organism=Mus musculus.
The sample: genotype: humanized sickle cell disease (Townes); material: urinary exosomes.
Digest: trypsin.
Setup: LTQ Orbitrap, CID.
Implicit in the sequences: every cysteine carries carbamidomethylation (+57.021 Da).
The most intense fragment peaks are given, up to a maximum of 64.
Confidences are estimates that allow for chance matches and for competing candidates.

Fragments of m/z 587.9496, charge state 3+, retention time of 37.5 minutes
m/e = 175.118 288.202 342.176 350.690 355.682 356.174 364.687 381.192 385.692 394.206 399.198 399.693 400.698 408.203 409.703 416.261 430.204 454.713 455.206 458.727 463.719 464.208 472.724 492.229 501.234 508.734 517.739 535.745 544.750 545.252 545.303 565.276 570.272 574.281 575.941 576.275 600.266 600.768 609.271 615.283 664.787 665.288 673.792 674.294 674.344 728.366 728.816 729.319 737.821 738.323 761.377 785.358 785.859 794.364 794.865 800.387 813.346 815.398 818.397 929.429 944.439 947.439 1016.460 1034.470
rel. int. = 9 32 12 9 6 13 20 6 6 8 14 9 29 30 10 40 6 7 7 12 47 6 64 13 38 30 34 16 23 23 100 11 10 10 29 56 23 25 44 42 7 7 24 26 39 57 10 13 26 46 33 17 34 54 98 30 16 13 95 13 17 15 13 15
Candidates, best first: unassigned
Measured neutral mass: 1760.827 Da